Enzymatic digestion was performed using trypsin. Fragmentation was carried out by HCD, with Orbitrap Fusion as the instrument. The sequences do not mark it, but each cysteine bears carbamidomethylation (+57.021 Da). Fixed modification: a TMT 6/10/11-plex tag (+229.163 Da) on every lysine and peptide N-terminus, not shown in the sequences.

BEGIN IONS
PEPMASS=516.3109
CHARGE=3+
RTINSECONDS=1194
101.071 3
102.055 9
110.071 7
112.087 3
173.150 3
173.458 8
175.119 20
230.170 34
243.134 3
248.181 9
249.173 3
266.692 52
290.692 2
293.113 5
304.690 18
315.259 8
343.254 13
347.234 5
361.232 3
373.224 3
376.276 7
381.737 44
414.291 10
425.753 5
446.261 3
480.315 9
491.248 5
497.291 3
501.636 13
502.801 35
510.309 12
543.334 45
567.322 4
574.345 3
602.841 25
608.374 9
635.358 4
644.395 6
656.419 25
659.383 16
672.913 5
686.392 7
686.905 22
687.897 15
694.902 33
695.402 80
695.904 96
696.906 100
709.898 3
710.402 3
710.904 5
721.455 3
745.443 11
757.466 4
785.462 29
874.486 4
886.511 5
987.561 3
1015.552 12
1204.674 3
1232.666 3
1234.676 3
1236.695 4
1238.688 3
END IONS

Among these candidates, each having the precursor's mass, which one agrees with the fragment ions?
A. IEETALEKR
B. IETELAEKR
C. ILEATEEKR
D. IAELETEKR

Candidate D. The counts of b and y ions that match are 8 for A, 8 for B, 11 for C and 16 for D.

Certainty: almost certain, 99%
Fragment ions:
y2++	266.692
b3+	543.334
y4++	381.737
y6++	502.801
whole tag	230.170
b5+	785.462
y8++	602.841
b4+	656.419
b8++	686.905
y1+	175.119
b1+	343.254
prec-H2O+++	510.309
b7+	1015.552
y4-NH3+	745.443
b2+	414.291
imm(E)	102.055
a1+	315.259
y3-NH3+	644.395
b6+	886.511
y5-NH3+	874.486
a5+	757.466
y7++	567.322
y4-NH3++	373.224
y8+	1204.674
imm(R-NH3)	112.087
internal EL	243.134
y6-NH3+	987.561
y5++	446.261